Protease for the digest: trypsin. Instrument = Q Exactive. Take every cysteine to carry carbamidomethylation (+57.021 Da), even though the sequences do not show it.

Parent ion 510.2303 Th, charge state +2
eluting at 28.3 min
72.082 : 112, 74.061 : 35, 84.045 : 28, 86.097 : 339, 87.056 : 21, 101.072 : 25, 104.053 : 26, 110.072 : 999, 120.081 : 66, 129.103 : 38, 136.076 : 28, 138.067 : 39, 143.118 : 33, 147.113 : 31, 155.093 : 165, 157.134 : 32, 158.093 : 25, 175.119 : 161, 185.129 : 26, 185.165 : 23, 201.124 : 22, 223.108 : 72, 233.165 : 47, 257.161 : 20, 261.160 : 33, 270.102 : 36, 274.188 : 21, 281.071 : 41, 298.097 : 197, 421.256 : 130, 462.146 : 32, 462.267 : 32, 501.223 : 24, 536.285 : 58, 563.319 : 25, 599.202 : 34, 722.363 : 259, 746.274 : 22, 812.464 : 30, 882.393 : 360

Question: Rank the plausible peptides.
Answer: HCWDFVR (secure)

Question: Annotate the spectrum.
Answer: 110.07 = imm H; 882.39 = y(6); 722.36 = y(5); 298.10 = b(2); 175.12 = y(1); 421.26 = y(3); 72.08 = imm V; 120.08 = imm F; 536.29 = y(4); 270.10 = a(2); 599.20 = b(4); 462.15 = internal CWD; 158.09 = y(1)-NH3; 501.22 = prec-H2O(2+); 746.27 = b(5); 274.19 = y(2); 257.16 = y(2)-NH3

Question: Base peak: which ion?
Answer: Peak at m/z 110.072, assigned imm H: the immonium ion of histidine.

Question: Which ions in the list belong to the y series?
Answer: y1, y2, y3, y4, y5 and y6.

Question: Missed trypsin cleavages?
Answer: No.